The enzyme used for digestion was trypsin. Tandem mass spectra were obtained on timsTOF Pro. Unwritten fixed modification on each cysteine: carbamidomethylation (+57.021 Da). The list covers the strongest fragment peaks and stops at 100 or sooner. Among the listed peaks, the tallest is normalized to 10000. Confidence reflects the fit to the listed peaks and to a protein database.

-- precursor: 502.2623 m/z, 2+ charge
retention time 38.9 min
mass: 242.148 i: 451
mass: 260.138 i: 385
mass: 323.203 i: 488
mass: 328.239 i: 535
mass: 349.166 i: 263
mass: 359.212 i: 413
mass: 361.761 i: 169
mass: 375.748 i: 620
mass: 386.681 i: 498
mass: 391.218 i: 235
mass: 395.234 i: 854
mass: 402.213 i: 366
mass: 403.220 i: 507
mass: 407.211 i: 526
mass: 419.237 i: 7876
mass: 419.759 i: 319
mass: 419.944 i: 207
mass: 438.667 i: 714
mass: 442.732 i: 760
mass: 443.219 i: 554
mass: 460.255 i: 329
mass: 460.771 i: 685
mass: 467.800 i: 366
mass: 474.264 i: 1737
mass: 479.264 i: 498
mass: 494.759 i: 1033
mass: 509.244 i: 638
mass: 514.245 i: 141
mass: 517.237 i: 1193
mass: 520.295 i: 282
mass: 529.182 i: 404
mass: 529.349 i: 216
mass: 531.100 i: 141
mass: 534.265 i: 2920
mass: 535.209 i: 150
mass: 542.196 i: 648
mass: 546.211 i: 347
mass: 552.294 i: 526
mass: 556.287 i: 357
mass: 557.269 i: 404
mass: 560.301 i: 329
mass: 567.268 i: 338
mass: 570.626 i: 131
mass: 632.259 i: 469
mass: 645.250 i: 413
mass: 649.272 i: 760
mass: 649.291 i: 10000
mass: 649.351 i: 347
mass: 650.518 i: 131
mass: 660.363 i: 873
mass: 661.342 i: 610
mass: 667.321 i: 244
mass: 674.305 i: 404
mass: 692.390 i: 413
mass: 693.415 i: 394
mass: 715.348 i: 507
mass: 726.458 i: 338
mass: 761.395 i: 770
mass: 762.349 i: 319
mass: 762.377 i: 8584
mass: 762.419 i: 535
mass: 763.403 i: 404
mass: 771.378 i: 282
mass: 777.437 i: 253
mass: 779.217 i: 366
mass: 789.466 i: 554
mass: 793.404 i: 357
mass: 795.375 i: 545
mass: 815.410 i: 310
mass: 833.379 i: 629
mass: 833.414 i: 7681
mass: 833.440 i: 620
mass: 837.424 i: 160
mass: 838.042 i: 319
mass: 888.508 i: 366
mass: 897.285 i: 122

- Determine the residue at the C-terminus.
  It is arginine (R).

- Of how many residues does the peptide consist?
  9 residues in total.

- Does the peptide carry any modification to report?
  No, none to report.

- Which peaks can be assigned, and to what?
  419.237 [y3] | 534.265 [y4] | 649.291 [y5] | 762.377 [y6] | 833.414 [y7] | 242.148 [b3] | 402.213 [y3-NH3] | 517.237 [y4-NH3] | 632.259 [y5-NH3] | 815.410 [y7-H2O] | 567.268 [b6-H2O]

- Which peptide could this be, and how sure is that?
  GLAIDDPFR (99%)